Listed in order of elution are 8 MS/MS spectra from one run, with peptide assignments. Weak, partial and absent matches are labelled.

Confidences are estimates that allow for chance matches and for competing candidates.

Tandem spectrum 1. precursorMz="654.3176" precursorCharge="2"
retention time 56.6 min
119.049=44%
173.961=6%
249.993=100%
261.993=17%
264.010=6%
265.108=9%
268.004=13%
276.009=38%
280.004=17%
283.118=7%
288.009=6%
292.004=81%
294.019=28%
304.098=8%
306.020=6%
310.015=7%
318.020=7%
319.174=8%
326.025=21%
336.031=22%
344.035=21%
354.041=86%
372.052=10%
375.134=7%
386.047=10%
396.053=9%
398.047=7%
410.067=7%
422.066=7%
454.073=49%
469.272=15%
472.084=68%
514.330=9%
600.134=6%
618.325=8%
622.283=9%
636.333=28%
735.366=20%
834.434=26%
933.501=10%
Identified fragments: b3 304.10, y3 319.17, b4 375.13, y6 622.28, y7 735.37, y8 834.43, y9 933.50
Candidate sequences:
#1 MDGAVVLSTDGSR | high, 90%
Mods: none; Molecular formula: C52H90N16O21S; Order taken from the database: M1-G3, S8-D10, G11-R13

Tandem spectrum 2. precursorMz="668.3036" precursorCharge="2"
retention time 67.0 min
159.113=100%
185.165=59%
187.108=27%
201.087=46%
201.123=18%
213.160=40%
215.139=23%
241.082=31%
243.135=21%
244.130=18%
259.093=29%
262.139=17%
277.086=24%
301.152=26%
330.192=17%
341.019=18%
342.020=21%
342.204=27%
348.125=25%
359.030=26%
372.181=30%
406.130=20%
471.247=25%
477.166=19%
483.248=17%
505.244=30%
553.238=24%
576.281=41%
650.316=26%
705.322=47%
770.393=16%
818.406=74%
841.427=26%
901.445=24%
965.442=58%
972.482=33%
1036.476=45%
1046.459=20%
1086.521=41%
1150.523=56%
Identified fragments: a2 185.17, y2-18 201.09, b2 213.16, b3 342.20, internal EAM(ox) 348.13, internal M(ox)EE 406.13, b4 471.25, y4-18 477.17, b7 770.39, b8 841.43
Candidate sequences:
#1 VLEELGEAM(ox)EEA | high, 90%
Mods: oxidation on M9; Molecular formula: C55H90N12O24S; Order taken from the database: V1-L2, L5-E7, M9-A12
Likely co-fragmented peptide: SVNAM(ox)LEAGWDK [z=2] - b2 187.11, y2 262.14, b3 301.15, y4 505.24, y5 576.28, y6 705.32, y7 818.41, y8 965.44, y9 1036.48, y10 1150.52

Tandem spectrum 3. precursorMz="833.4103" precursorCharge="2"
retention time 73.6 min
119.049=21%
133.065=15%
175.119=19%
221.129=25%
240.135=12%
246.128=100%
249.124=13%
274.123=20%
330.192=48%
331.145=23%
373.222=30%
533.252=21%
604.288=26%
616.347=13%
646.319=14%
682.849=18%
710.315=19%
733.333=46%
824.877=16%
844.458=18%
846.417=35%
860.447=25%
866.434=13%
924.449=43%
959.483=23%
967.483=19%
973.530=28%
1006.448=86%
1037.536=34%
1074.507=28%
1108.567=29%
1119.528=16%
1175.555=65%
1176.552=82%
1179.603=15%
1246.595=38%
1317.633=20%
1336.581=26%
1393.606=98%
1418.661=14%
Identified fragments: y1 175.12, b3-18 240.14, y6-64 646.32, y6 710.32, y8-64 860.45, y8 924.45, y9-64 973.53, y9 1037.54, y10 1108.57, y11 1179.60
Candidate sequences:
#1 ASVNDAALTITESAM(ox)R | high, 90%
Mods: oxidation on M15; Molecular formula: C67H116N20O27S; Order taken from the database: A1-D5, T9-I10, T11-M15
Likely co-fragmented peptide: C(cam)IGC(cam)GLC(cam)IEAC(cam)PTR [z=2] - b2 274.12, b3 331.15, y3 373.22, y4 533.25, y5 604.29, y6 733.33, y7 846.42, y8 1006.45, y9 1119.53, y10 1176.55, y11 1336.58, y12 1393.61

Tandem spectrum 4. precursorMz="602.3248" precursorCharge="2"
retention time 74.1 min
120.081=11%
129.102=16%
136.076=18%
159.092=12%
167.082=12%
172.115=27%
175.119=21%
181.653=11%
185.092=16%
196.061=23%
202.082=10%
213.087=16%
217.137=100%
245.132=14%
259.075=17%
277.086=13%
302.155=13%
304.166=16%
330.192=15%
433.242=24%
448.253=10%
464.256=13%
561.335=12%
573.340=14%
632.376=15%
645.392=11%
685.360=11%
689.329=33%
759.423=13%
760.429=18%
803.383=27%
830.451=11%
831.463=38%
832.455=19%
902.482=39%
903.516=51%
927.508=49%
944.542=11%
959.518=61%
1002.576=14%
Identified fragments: y1-18 129.10, a2 217.14, b2 245.13, b3 302.16, y5 433.24, y7 645.39, y9 831.46, y10 902.48, y11 959.52
Candidate sequences:
#1 MIGAGELVSAAGK | high, 90%
Mods: none; Molecular formula: C51H90N14O17S; Order taken from the database: M1-I2, G5-E6, L7-V8, S9-K13

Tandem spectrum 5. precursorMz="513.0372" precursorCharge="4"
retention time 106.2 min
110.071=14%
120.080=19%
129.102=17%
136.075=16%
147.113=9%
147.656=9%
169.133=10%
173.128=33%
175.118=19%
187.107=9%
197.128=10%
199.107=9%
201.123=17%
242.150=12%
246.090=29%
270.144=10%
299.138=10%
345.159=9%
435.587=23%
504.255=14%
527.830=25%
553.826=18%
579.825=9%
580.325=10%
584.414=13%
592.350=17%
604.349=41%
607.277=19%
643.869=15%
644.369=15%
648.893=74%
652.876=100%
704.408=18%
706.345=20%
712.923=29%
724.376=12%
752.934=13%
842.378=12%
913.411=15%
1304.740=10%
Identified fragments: immonium H 110.07, y1-18 129.10, y1 147.11, b2 246.09, b3 345.16, y12(3+) 435.59, y10(2+) 553.83, y11(2+) 604.35, y12-18(2+) 643.87, y12-18(2+) iso1 644.37, y12(2+) 652.88, y7 724.38, y14(2+) 752.93, y12 1304.74
Candidate sequences:
#1 MNVTVSIPTILRPHTGGQK | high, 90%
Mods: none; Molecular formula: C89H153N27O26S; Order taken from the database: M1-N2, T4-V5, S6-I7, I10-R12, P13-Q18

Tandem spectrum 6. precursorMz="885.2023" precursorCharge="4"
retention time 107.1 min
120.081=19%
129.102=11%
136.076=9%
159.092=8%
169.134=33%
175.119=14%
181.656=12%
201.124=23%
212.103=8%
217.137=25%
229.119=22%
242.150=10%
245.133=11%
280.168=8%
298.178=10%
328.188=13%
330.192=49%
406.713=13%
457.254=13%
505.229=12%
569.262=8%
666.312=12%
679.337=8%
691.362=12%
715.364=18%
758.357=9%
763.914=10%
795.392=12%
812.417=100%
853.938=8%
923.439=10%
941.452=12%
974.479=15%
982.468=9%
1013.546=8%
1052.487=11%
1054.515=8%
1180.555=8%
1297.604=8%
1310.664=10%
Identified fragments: immonium F 120.08, y1-18 129.10, internal TV 201.12, internal PN 212.10, a2 217.14, internal LD 229.12, internal LQ 242.15, b2 245.13, y7(2+) 406.71, y4 505.23, internal PLNED 569.26, internal PPLNED 666.31, y6 715.36, y7-17 795.39, y7 812.42, y8-18 923.44, y8 941.45, y9-17 1052.49, y10-17 1180.56, b13 1297.60, y11 1310.66
Candidate sequences:
#1 IMAGLDKPNNGDAFLATGATVGILQQEPPLNEDK | low, 60%

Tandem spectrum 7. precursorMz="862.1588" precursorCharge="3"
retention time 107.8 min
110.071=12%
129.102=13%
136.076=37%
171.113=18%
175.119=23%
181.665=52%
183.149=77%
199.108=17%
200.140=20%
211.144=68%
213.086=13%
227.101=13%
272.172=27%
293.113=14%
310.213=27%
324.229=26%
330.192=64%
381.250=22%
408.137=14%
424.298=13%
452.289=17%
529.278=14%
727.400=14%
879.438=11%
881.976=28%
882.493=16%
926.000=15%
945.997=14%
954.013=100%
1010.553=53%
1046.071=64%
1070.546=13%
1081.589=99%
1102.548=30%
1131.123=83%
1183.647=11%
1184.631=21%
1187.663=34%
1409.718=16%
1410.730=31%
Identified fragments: internal VA 171.11, y1 175.12, a2 183.15, internal PE-28 199.11, b2 211.14, internal PE 227.10, internal PIV 310.21, b3 324.23, internal PIVA 381.25, internal PIVAA 452.29, y16(2+) 881.98, y18(2+) 954.01, y19(2+) 1010.55, y20(2+) 1046.07, y21(2+) 1081.59, y22(2+) 1131.12, y11 1184.63, y23(2+) 1187.66, y13 1410.73
Candidate sequences:
#1 IPIVAAIGSPVRPEGNAEQLNAVLR | high, 90%
Mods: none; Molecular formula: C114H194N34O34; Order taken from the database: I1-P2, G8-S9, P10-R12, P13-E14, G15-L24

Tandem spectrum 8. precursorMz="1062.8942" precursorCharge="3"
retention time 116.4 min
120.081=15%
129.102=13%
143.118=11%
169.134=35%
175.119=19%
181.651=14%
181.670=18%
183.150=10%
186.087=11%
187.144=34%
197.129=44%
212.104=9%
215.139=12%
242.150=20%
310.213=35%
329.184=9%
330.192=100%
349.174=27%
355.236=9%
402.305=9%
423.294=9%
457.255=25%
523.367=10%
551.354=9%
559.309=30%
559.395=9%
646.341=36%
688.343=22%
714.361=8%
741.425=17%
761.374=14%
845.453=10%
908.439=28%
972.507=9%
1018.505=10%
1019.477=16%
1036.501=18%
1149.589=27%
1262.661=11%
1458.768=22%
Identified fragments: immonium F 120.08, y1-18 129.10, internal NA 186.09, a2 187.14, b2-18 197.13, b2 215.14, internal QL 242.15, internal PVI 310.21, b3 329.18, y3 349.17, internal IIQ 355.24, internal PVII 423.29, internal PVIIQ 551.35, y5 559.31, y6 646.34, b7-18 714.36, y7 761.37, b8 845.45, y8 908.44, y9-17 1019.48, y9 1036.50, y10 1149.59, y11 1262.66, y13 1458.77
Candidate sequences:
#1 TINAGFQLADGQTVGIAAPVIIQFDSPISDK | high, 90%
Mods: none; Molecular formula: C143H228N36O46; Order taken from the database: T1-I2, A4-L8, A9-A18, P19-V20, P27-I28, S29-K31

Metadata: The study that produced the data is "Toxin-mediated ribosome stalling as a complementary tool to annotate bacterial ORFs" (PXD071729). The specimen is from Mycobacterium tuberculosis H37Rv. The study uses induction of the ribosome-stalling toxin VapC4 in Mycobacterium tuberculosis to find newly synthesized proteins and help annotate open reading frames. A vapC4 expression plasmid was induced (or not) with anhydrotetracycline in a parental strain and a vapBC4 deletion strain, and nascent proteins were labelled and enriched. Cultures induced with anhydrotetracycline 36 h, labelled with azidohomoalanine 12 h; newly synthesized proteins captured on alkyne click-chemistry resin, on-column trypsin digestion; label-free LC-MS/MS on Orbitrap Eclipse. For digestion, trypsin was used. Acquired on Orbitrap Eclipse.